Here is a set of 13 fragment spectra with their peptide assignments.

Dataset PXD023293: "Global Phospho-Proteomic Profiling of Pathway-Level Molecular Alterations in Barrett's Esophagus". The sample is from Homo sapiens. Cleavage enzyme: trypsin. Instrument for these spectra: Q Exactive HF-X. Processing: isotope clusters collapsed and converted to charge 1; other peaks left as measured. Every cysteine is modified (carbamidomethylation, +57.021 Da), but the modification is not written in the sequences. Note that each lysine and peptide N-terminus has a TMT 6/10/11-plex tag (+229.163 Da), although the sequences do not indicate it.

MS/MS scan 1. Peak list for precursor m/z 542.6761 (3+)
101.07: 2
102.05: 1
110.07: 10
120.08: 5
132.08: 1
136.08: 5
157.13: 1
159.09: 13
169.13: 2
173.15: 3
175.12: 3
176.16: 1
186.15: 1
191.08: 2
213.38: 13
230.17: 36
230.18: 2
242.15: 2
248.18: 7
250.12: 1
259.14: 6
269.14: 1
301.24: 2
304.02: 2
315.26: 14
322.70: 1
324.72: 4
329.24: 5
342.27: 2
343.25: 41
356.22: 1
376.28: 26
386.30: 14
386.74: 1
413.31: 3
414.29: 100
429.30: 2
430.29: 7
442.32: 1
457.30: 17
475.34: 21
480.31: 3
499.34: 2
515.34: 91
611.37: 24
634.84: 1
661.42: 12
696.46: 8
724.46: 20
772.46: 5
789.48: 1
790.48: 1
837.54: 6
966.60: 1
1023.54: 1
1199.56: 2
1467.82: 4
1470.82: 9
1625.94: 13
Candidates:
* VQPGLLQWVK (99%)
Precursor error: -0.4 ppm
Cleavages seen: 8 of 9
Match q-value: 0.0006
Source protein: Dermokine (DMKN, Q6E0U4)
Identified fragments: 101.07 immonium Q, 159.09 immonium W, 230.17 whole tag, 301.24 a1, 322.70 y3-NH3^2, 329.24 b1, 376.28 y1, 429.30 a2, 457.30 b2, 475.34 y2, 611.37 b4, 661.42 y3, 696.46 a5, 724.46 b5, 772.46 y4-NH3, 789.48 y4, 790.48 y4 13C, 837.54 b6

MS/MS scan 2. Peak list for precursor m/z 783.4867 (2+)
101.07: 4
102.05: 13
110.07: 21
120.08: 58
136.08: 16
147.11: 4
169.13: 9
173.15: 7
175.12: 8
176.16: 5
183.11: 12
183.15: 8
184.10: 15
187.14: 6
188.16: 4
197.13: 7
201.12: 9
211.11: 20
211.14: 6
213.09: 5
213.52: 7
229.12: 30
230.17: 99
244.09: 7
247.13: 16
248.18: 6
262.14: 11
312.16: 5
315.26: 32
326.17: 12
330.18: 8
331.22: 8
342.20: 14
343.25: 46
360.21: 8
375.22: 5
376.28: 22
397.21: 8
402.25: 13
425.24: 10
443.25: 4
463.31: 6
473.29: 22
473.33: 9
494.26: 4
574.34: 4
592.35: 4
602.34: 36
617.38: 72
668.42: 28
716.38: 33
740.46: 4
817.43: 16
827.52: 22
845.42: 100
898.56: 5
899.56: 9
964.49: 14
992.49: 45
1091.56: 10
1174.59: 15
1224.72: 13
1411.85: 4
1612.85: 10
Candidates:
* LPLDAPLPGSK (99%)
Precursor error: -0.4 ppm
Cleavages seen: 6 of 10
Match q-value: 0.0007
Source protein: TBC1 domain family member 10A (TBC1D10A, Q9BXI6)
Identified fragments: 230.17 whole tag, 315.26 a1, 326.17 internal PLD, 343.25 b1, 376.28 y1, 397.21 internal PLDA, 463.31 y2, 494.26 internal PLDAP, 617.38 y4, 668.42 b4, 827.52 y6, 898.56 y7

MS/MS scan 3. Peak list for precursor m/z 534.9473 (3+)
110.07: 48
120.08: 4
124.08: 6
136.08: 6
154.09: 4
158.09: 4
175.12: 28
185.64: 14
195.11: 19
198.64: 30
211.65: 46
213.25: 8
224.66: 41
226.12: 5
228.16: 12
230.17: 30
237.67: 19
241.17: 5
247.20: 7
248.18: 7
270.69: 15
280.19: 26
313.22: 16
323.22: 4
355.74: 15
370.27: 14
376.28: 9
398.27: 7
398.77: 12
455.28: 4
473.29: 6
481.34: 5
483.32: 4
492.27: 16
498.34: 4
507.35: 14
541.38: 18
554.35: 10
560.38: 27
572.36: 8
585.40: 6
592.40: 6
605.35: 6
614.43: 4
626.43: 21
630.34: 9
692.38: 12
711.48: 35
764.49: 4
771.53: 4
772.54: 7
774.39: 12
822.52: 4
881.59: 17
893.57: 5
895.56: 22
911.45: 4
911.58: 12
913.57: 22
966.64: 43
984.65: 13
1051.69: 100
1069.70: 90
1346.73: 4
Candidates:
* FDLSHGSPQMVR (90%)
Precursor error: +0.9 ppm
Cleavages seen: 6 of 11
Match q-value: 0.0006
Source protein: Kinase suppressor of Ras 1 (KSR1, Q8IVT5)
Identified fragments: 110.07 immonium H, 120.08 immonium F, 158.09 y1-NH3, 175.12 y1, 230.17 whole tag, 492.27 b2, 605.35 b3, 630.34 y5, 692.38 b4, 774.39 y7, 911.45 y8

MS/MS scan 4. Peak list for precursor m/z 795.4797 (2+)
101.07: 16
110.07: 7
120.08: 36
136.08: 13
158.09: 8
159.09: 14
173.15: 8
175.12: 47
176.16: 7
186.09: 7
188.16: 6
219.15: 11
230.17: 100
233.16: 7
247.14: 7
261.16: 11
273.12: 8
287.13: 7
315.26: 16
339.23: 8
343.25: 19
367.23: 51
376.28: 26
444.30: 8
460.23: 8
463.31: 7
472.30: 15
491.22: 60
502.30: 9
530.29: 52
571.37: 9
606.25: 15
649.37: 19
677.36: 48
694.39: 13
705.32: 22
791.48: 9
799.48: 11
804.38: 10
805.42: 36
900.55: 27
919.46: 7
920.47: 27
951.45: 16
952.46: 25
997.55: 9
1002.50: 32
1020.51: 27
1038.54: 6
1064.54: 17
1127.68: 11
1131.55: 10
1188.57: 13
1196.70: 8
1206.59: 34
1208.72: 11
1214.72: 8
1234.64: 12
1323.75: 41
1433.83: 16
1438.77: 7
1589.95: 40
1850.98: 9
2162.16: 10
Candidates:
* IEVLDSLQSK (90%)
Precursor error: +0.4 ppm
Cleavages seen: 6 of 9
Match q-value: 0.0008
Source protein: Mitofusin-2 (MFN2, O95140)
Identified fragments: 101.07 immonium Q, 230.17 whole tag, 315.26 a1, 343.25 b1, 376.28 y1, 444.30 a2, 463.31 y2, 472.30 b2, 571.37 b3, 791.48 y5, 799.48 b5, 1589.95 precursor

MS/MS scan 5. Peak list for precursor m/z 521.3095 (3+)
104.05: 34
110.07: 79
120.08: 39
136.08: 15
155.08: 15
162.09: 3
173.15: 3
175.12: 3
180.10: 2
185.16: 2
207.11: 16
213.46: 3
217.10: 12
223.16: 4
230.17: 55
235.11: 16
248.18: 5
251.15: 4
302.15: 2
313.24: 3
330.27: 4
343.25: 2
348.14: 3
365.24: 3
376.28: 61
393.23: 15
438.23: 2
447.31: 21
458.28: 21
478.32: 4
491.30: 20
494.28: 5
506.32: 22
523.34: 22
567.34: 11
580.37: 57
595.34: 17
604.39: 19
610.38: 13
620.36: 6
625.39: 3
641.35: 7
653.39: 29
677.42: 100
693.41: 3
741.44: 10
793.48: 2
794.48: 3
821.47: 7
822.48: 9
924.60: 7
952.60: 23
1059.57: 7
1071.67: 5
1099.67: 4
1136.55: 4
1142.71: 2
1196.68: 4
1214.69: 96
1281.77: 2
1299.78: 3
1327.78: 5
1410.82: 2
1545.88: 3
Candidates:
* YIFPAHLDK (99%)
Precursor error: -0.2 ppm
Cleavages seen: 7 of 8
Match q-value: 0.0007
Source protein: Flavin-containing monooxygenase 2 (FMO2, Q99518)
Identified fragments: 110.07 immonium H, 120.08 immonium F, 136.08 immonium Y, 230.17 whole tag, 365.24 a1, 376.28 y1, 393.23 b1, 478.32 a2, 491.30 y2, 506.32 b2, 604.39 y3, 625.39 a3, 653.39 b3, 741.44 y4, 793.48 a5, 821.47 b5

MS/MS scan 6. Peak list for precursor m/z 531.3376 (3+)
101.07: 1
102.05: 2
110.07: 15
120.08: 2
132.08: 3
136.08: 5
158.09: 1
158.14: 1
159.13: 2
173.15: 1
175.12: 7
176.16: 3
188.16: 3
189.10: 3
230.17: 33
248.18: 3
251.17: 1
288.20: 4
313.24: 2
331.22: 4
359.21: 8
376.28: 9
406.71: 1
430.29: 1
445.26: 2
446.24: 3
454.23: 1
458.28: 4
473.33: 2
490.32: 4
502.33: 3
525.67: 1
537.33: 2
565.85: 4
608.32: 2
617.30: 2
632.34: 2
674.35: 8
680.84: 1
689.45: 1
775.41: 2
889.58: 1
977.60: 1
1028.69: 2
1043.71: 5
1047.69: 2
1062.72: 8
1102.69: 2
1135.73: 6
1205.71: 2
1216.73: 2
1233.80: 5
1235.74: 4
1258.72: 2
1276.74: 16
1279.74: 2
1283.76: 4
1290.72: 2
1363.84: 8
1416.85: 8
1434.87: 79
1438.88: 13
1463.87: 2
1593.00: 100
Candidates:
* EVSSLKNK (90%)
Precursor error: -0.2 ppm
Cleavages seen: 6 of 7
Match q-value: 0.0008
Source protein: Myosin-9 (MYH9, P35579)
Identified fragments: 102.05 immonium E, 230.17 whole tag, 331.22 a1, 359.21 b1, 376.28 y1, 430.29 a2, 458.28 b2, 490.32 y2, 632.34 b4, 1047.69 y5, 1102.69 b6, 1216.73 b7, 1233.80 y7

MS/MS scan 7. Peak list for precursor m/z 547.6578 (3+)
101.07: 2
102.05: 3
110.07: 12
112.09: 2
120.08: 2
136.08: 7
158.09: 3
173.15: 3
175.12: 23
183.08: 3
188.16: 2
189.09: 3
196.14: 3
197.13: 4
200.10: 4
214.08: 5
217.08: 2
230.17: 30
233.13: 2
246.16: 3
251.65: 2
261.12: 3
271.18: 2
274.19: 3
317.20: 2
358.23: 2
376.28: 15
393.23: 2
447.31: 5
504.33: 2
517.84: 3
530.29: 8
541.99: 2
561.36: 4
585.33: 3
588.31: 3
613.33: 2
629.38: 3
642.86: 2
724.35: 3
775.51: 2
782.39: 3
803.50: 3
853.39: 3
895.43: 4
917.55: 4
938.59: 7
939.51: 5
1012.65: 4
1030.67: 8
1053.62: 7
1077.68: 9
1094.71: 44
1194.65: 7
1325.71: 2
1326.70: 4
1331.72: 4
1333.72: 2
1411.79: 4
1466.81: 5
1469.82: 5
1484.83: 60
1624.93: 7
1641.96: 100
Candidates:
* SKENYNAK (90%)
Precursor error: +0.8 ppm
Cleavages seen: 6 of 7
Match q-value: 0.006
Source protein: F-BAR domain only protein 2 (FCHO2, Q0JRZ9)
Identified fragments: 102.05 immonium E, 136.08 immonium Y, 230.17 whole tag, 317.20 b1, 376.28 y1, 447.31 y2, 561.36 y3, 775.51 a3, 803.50 b3, 917.55 b4, 1194.65 b6

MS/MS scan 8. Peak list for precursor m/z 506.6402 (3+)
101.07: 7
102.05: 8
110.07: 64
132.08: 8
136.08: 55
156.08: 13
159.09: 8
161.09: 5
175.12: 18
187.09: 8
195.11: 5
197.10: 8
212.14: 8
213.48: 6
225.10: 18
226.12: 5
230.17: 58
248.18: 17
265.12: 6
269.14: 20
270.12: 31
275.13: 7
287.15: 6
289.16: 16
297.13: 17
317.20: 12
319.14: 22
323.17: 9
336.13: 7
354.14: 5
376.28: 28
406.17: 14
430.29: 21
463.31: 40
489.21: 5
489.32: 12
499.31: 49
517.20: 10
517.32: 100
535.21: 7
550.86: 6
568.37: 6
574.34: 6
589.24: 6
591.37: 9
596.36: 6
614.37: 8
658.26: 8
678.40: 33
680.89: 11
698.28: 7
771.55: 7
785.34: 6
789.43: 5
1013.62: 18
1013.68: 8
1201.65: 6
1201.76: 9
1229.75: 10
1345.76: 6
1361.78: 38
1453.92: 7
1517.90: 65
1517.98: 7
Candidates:
* ALKLESENR (90%)
Precursor error: +0.6 ppm
Cleavages seen: 5 of 8
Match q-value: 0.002
Source protein: DNA-directed RNA polymerase I subunit RPA1 (POLR1A, O95602)
Identified fragments: 102.05 immonium E, 175.12 y1, 230.17 whole tag, 289.16 y2, 550.86 b6^2, 771.55 b3, 1013.68 b5, 1201.76 a7, 1229.75 b7, 1517.90 precursor

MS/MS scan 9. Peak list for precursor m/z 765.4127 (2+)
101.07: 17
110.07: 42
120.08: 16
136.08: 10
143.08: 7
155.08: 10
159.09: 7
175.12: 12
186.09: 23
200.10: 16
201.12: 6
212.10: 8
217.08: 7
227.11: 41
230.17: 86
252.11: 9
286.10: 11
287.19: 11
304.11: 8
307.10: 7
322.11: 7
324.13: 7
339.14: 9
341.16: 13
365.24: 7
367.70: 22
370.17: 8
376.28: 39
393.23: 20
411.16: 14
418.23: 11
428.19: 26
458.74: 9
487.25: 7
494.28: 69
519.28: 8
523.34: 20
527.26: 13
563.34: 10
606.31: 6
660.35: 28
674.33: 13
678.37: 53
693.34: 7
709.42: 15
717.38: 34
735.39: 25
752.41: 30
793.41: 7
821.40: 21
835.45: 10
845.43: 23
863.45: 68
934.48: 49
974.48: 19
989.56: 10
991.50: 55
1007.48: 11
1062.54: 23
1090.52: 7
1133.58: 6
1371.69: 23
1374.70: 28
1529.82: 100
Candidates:
* GMTSSQWFK (90%)
Precursor error: -0.3 ppm
Cleavages seen: 8 of 8
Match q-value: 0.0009
Source protein: Ribonuclease 7 (RNASE7, Q9H1E1)
Identified fragments: 101.07 immonium Q, 120.08 immonium F, 159.09 immonium W, 230.17 whole tag, 287.19 b1, 376.28 y1, 418.23 b2, 519.28 b3, 523.34 y2, 606.31 b4, 693.34 b5, 709.42 y3, 793.41 a6, 821.40 b6, 1007.48 b7, 1529.82 precursor

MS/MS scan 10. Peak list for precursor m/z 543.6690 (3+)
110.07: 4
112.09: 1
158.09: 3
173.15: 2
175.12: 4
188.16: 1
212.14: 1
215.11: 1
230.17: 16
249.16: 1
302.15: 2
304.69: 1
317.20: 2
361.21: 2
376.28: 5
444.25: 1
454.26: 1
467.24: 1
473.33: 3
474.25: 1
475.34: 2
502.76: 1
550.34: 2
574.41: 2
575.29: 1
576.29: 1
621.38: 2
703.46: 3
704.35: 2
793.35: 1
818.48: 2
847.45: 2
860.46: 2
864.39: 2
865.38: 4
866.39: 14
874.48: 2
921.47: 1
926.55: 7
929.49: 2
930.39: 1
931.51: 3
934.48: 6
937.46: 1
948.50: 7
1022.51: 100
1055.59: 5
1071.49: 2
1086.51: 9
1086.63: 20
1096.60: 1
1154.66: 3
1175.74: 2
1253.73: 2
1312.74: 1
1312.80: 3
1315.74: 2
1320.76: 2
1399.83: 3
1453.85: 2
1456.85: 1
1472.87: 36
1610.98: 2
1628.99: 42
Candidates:
* SHKDEVVK (90%)
Precursor error: -0.9 ppm
Cleavages seen: 7 of 7
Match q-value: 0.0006
Source protein: Ras GTPase-activating-like protein IQGAP1 (IQGAP1, P46940)
Identified fragments: 110.07 immonium H, 230.17 whole tag, 317.20 b1, 376.28 y1, 454.26 b2, 475.34 y2, 574.41 y3, 703.46 y4, 818.48 y5, 926.55 b4, 1055.59 b5, 1154.66 b6, 1175.74 y6, 1253.73 b7, 1312.80 y7, 1628.99 precursor

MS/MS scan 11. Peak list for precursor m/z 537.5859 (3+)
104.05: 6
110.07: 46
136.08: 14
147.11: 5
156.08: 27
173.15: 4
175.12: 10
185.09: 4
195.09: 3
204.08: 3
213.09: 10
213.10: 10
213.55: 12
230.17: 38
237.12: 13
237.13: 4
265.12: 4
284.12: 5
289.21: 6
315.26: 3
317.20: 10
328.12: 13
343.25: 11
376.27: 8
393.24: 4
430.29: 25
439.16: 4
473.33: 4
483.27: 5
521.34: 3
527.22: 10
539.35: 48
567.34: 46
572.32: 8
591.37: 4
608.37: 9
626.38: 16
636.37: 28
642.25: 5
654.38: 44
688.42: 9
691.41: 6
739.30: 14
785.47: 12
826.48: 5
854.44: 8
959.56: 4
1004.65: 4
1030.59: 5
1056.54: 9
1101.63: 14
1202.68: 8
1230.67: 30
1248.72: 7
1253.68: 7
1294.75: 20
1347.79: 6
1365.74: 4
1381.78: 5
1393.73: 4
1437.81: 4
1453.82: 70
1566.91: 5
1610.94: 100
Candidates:
* LSHSMSPDAQDGH (99%)
Precursor error: +0.1 ppm
Cleavages seen: 10 of 12
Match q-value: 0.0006
Source protein: Cordon-bleu protein-like 1 (COBLL1, Q53SF7)
Identified fragments: 104.05 immonium M, 110.07 immonium H, 156.08 y1, 195.09 y2-H2O, 213.10 y2, 230.17 whole tag, 284.12 internal PDA, 315.26 a1, 328.12 y3, 343.25 b1, 430.29 b2, 439.16 y4-NH3, 527.22 y5, 539.35 a3, 567.34 b3, 626.38 a4, 636.37 b4-H2O, 642.25 y6, 654.38 b4, 739.30 y7, 854.44 b6-H2O

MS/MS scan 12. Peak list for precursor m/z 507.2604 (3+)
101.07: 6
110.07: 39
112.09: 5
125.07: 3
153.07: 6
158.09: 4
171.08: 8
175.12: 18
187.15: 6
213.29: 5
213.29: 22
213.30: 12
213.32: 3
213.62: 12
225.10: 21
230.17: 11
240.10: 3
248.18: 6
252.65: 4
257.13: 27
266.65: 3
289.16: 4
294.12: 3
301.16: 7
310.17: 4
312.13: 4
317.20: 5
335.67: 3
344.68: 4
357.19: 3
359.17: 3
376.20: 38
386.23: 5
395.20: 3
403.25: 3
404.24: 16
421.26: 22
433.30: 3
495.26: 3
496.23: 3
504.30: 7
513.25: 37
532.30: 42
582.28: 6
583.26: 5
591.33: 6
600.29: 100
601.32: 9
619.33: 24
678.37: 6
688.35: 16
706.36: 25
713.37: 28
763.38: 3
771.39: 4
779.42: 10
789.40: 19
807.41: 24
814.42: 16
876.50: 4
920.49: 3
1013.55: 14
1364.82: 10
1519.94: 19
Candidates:
* SSQSSTLSHSNR (99%)
Precursor error: +0.3 ppm
Cleavages seen: 11 of 11
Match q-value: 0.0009
Source protein: Plakophilin-1 (PKP1, Q13835)
Identified fragments: 101.07 immonium Q, 110.07 immonium H, 112.09 immonium R-NH3, 158.09 y1-NH3, 175.12 y1, 225.10 internal SH, 230.17 whole tag, 257.13 y4^2, 289.16 y2, 294.12 internal SHS-H2O, 312.13 internal SHS, 317.20 b1, 357.19 y6^2, 359.17 y3-NH3, 376.20 y3, 386.23 b2-H2O, 404.24 b2, 496.23 y4-NH3, 504.30 a3, 513.25 y4, 532.30 b3, 582.28 y5-H2O, 583.26 y5-NH3, 591.33 a4, 600.29 y5, 601.32 b4-H2O, 619.33 b4, 678.37 a5, 688.35 b5-H2O, 706.36 b5, 713.37 y6, 779.42 a6, 789.40 b6-H2O, 807.41 b6, 814.42 y7, 920.49 b7

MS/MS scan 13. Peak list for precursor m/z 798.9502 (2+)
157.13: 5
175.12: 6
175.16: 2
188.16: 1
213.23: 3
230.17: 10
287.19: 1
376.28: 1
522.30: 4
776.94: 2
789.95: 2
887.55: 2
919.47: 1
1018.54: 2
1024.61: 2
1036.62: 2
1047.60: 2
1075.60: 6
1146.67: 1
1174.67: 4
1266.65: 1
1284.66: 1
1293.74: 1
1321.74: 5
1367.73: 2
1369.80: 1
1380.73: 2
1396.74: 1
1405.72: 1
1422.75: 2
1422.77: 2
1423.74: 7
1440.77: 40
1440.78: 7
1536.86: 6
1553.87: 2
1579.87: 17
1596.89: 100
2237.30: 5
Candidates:
* GGNMKEVFTR (90%)
Precursor error: -0.1 ppm
Cleavages seen: 5 of 9
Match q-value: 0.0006
Source protein: Creatine kinase B-type (CKB, P12277)
Identified fragments: 175.12 y1, 230.17 whole tag, 287.19 b1, 522.30 y4, 789.95 precursor-H2O^2, 1047.60 a6, 1075.60 b6, 1146.67 a7, 1174.67 b7, 1293.74 a8, 1321.74 b8, 1422.77 b9, 1596.89 precursor